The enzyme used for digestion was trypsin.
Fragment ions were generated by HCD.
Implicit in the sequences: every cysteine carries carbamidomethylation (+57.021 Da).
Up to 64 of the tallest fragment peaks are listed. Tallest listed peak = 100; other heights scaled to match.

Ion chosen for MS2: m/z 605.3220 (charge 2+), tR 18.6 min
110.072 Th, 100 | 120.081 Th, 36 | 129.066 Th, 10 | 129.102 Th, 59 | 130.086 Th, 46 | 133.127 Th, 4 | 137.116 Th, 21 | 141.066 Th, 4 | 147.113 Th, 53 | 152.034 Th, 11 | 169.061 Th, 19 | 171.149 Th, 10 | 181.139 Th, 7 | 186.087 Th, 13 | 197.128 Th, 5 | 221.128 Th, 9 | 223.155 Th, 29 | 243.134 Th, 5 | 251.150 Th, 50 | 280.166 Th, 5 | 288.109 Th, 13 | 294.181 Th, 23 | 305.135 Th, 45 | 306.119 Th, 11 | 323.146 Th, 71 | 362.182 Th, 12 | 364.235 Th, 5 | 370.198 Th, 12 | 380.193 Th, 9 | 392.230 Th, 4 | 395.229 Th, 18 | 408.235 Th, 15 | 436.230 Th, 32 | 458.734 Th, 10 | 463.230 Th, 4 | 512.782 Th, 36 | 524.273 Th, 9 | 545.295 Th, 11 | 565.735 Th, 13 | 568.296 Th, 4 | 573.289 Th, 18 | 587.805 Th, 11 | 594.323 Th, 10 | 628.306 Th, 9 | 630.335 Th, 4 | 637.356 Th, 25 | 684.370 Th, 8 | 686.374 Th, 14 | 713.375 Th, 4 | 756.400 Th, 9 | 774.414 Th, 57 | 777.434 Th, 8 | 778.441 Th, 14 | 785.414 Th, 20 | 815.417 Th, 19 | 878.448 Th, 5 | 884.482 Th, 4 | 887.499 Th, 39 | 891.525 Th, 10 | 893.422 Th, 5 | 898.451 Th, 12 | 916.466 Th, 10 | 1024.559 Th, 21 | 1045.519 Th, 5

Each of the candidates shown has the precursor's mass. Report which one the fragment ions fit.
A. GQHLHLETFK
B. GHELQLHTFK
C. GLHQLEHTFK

It's A: GQHLHLETFK. Matched b and y ions stand at 17 for A, 6 for B and 8 for C.

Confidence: 99%
Assigned peaks:
| m/z | ion |
|---|---|
| 110.072 | imm. H |
| 120.081 | imm. F |
| 129.102 | y1-H2O |
| 130.086 | y1-NH3 |
| 147.113 | y1 |
| 169.061 | b2-NH3 |
| 186.087 | b2 |
| 223.155 | int. HL-CO |
| 243.134 | int. LE |
| 251.150 | int. HL |
| 294.181 | y2 |
| 305.135 | b3-H2O |
| 306.119 | b3-NH3 |
| 323.146 | b3 |
| 362.182 | int. HLE-H2O |
| 364.235 | int. LHL |
| 380.193 | int. HLE |
| 395.229 | y3 |
| 408.235 | a4 |
| 436.230 | b4 |
| 458.734 | b8++ |
| 512.782 | y8++ |
| 524.273 | y4 |
| 545.295 | a5 |
| 568.296 | y9-NH3++ |
| 573.289 | b5 |
| 637.356 | y5 |
| 686.374 | b6 |
| 756.400 | y6-H2O |
| 774.414 | y6 |
| 815.417 | b7 |
| 887.499 | y7 |
| 898.451 | b8-H2O |
| 916.466 | b8 |
| 1024.559 | y8 |
| 1045.519 | b9-H2O |